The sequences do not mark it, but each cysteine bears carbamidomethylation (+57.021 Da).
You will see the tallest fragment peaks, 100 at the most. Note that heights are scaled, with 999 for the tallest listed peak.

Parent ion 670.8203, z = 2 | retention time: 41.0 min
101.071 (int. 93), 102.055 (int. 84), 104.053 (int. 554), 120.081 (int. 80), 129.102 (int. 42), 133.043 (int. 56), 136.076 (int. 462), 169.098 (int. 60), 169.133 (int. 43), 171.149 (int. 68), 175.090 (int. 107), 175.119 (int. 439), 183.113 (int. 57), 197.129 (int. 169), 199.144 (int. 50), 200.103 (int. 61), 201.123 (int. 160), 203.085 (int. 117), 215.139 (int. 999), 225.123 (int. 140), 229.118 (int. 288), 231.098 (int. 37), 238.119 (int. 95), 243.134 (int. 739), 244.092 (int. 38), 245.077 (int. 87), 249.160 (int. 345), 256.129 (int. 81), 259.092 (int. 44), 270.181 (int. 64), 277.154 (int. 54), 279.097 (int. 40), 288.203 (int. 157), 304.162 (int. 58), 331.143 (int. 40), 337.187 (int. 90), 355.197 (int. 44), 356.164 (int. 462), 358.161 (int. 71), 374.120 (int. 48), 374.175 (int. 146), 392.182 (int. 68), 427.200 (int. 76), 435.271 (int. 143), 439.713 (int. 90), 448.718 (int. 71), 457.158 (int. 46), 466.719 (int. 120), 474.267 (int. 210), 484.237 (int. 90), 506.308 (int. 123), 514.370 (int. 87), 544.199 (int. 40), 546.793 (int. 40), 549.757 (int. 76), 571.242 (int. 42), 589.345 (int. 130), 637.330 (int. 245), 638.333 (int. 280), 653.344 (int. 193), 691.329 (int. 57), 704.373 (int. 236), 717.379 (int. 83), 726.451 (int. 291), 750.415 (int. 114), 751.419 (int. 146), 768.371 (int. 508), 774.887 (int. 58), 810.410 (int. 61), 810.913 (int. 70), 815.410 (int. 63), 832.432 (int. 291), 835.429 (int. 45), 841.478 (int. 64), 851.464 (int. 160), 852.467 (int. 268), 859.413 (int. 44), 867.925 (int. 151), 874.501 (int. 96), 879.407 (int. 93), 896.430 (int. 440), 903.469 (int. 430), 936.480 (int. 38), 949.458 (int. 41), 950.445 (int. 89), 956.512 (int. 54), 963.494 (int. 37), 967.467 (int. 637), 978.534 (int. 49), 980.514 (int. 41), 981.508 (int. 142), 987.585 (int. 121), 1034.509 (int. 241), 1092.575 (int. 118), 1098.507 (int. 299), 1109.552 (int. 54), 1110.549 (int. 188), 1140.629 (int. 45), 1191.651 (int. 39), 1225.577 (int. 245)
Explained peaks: {"y1": 175.119, "y2": 288.203, "y3": 435.271, "y4": 506.308, "y5": 653.344, "y6": 768.371, "y7": 896.430, "y7^2+": 448.718, "y8": 967.467, "y8^2+": 484.237, "y9": 1098.507, "y9^2+": 549.757, "b2": 243.134, "b3": 374.175, "y5-64": 589.345, "y6-64": 704.373, "y7-64": 832.432, "y7-17": 879.407, "y7-18^2+": 439.713, "y8-64": 903.469, "y8-18": 949.458, "y8-17": 950.445, "b2-18": 225.123, "b3-18": 356.164, "b4-18": 427.200, "a1": 102.055, "a2": 215.139, "MA-28 internal": 175.090, "AQ internal": 200.103, "MA internal": 203.085, "QD internal": 244.092, "MAQ internal": 331.143, "imm(Q)": 101.071, "imm(M)": 104.053, "imm(F)": 120.081}
Suggested sequence: ELMAQDM(ox)AFIR (99%)
Modified residues: oxidation on M7 | Molecular formula: C57H93N15O18S2 | Monoisotopic mass: 1339.6264 Da | Error: -0.3 ppm | Explained intensity: 54% | Bond coverage: 9 of 10 | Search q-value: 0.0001 | Protein's organism: Synechocystis sp. | Observed mass: 1339.626 Da
Apparently also in the isolation window: IDEETLYGIER/2 at m/z 669.33, with b2 229.118, y2 304.162, b3 358.161, y4 474.267, y5 637.330, y6 750.415, y7 851.464, b9 1034.509, y9 1109.552

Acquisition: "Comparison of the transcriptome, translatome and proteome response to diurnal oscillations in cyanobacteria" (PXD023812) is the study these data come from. Source organism: Synechocystis sp. PCC 6803 substr. GT-I. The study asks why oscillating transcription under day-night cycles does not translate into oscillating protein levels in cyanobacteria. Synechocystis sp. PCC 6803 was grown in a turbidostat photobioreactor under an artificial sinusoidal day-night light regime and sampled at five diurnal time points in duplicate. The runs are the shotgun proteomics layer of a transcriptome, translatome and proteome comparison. Experimental condition: strain: PCC 6803 substrain GT-I; material: cells; medium: BG-11; setting: turbidostat photobioreactor, artificial day-night light regime, 7% CO2. Proteolysis: trypsin. The measurements used Q Exactive HF as the mass spectrometer and HCD for fragmentation.